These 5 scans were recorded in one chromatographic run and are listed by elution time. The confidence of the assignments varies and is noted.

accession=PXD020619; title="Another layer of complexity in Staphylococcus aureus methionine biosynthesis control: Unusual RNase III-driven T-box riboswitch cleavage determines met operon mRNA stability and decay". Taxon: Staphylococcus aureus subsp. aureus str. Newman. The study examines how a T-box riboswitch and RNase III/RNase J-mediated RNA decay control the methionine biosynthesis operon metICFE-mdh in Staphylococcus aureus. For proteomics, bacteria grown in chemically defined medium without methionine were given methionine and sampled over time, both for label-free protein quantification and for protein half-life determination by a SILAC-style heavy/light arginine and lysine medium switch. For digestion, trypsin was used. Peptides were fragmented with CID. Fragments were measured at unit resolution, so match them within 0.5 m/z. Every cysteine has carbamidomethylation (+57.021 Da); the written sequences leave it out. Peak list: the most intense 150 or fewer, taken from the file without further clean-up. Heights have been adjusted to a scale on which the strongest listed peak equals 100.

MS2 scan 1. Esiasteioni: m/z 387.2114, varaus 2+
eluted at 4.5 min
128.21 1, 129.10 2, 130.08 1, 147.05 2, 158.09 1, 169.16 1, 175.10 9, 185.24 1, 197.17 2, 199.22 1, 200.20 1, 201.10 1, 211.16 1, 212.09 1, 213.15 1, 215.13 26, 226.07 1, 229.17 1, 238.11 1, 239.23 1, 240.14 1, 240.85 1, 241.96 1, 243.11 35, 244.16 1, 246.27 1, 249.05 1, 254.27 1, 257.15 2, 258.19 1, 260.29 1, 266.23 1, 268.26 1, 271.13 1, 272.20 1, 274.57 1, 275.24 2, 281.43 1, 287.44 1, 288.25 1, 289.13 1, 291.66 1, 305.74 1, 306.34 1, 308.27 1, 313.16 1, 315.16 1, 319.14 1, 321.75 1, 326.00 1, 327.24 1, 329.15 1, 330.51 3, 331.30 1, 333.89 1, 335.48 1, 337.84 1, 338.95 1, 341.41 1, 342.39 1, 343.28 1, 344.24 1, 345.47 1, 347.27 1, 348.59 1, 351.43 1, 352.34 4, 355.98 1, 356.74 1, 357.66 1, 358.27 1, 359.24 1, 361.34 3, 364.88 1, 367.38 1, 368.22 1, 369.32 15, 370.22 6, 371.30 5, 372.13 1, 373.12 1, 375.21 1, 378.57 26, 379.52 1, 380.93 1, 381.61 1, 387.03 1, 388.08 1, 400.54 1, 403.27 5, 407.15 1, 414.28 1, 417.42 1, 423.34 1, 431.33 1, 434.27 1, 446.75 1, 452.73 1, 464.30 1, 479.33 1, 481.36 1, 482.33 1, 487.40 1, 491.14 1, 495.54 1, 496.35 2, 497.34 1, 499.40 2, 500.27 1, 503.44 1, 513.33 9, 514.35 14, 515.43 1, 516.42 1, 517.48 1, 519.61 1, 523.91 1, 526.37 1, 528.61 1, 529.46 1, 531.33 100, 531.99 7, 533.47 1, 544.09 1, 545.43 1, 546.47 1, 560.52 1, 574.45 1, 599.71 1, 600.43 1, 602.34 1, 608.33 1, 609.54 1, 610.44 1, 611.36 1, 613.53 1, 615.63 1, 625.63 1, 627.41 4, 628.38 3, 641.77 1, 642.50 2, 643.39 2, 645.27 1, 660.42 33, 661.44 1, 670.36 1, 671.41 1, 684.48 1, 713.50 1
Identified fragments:
m/z 129.10: y1-H2O
m/z 147.05: y1
m/z 215.13: a2
m/z 243.11: b2
m/z 378.57: p-H2O++
m/z 403.27: y4
m/z 513.33: b5
m/z 514.35: y5-NH3
m/z 515.43: y5-NH3 isotope
m/z 531.33: y5
m/z 627.41: b6
m/z 643.39: y6-NH3
m/z 660.42: y6
m/z 661.44: y6 isotope
Peptide call: IEQAANK
Match confidence: 75%

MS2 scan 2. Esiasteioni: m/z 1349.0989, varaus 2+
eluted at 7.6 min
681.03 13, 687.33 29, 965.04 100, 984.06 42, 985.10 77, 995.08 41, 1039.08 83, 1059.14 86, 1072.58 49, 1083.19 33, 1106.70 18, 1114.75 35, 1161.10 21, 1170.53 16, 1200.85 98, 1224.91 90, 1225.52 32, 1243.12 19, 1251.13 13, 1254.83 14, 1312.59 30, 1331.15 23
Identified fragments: no ion series assigned
Peptide call: no peptide assigned

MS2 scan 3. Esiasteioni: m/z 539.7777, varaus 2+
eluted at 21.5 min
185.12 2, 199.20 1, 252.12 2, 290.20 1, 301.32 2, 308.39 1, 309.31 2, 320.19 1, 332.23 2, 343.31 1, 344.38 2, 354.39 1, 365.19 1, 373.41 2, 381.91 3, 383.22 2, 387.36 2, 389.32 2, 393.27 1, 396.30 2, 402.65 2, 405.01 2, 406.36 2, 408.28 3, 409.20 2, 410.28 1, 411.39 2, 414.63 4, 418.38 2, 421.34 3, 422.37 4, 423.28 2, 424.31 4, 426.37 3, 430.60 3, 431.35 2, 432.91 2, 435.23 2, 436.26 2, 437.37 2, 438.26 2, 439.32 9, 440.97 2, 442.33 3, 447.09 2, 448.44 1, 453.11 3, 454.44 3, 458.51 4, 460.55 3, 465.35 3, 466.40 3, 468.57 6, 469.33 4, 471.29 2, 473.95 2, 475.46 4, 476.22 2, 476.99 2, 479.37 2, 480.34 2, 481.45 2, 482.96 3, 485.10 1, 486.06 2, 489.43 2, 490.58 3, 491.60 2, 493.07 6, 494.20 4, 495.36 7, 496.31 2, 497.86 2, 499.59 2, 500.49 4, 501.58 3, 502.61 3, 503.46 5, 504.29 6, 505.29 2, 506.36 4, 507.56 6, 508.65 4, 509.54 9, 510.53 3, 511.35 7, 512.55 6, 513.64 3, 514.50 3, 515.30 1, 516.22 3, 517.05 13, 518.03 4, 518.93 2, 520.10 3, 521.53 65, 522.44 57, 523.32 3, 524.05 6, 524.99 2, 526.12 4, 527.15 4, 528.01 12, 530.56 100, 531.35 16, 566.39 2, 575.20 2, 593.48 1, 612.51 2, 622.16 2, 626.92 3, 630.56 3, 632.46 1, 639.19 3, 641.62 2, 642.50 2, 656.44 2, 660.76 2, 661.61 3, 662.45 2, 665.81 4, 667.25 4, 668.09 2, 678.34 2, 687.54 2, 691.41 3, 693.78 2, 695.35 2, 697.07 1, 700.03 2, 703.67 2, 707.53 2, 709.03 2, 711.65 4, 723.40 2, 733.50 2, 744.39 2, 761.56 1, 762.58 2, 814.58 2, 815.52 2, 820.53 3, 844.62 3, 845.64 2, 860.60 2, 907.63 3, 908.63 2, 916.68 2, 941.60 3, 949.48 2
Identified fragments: no ion series assigned
Peptide call: not identified

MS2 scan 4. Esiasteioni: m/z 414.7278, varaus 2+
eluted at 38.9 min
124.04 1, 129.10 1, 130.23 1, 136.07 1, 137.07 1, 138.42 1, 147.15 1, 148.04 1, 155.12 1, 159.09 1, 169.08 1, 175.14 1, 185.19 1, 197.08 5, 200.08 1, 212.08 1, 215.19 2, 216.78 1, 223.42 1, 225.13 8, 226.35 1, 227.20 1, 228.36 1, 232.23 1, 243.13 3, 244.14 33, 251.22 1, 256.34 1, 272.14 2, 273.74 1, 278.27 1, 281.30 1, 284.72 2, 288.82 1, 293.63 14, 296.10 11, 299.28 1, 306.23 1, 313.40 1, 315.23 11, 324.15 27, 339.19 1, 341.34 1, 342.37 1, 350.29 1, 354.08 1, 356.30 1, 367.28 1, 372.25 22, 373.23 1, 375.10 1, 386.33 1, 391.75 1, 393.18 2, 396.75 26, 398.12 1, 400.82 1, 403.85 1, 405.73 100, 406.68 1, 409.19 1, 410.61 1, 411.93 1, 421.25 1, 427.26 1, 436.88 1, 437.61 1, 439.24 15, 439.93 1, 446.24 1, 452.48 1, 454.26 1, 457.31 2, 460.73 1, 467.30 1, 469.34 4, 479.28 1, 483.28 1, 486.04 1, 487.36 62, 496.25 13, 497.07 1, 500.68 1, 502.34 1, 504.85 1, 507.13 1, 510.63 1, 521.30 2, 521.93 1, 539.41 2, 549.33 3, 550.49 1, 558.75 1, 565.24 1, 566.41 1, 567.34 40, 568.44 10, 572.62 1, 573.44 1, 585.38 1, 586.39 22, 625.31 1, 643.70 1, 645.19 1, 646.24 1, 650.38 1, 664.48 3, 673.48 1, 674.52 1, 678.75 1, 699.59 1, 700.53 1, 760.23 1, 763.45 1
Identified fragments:
m/z 215.19: a2
m/z 225.13: b2-H2O
m/z 243.13: b2
m/z 244.14: y2
m/z 293.63: y6++
m/z 315.23: y3
m/z 324.15: b3-H2O
m/z 372.25: y4
m/z 373.23: y4 isotope
m/z 405.73: p-H2O++
m/z 439.24: b4-H2O
m/z 469.34: y5-H2O
m/z 487.36: y5
m/z 496.25: b5-H2O
m/z 497.07: b5-H2O isotope
m/z 567.34: b6-H2O
m/z 568.44: b6-H2O isotope
m/z 586.39: y6
m/z 664.48: b7-H2O
Peptide call: ELVDGAPK
Match confidence: 95%

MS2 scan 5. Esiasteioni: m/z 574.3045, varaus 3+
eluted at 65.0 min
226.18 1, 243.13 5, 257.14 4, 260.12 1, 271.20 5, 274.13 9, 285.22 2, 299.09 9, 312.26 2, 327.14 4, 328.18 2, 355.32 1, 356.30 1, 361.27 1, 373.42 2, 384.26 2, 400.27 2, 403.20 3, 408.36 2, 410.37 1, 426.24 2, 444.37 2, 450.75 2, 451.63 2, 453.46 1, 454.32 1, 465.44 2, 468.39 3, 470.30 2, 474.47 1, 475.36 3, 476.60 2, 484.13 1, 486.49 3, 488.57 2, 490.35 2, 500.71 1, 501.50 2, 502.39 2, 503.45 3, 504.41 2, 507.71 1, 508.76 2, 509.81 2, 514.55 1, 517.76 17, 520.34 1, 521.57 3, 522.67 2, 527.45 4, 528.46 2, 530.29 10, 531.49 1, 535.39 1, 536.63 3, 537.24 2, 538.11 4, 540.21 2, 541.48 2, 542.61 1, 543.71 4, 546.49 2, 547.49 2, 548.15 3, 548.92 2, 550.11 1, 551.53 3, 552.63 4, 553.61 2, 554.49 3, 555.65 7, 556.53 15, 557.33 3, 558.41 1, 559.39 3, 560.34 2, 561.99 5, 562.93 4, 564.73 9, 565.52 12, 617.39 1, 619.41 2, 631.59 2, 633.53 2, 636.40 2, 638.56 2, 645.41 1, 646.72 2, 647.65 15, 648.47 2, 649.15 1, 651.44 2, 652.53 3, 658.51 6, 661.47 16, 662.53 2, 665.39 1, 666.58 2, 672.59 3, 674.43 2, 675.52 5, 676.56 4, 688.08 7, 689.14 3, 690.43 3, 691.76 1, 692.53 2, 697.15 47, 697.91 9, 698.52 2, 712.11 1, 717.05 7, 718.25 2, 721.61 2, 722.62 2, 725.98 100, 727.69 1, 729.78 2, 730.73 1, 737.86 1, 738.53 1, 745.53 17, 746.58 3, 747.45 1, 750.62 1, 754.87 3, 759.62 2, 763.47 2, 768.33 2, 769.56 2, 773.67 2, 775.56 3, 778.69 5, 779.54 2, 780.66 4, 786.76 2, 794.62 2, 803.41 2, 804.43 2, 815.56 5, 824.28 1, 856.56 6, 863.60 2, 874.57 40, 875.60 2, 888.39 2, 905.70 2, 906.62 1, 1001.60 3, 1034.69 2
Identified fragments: no ion series assigned
Peptide call: no confident match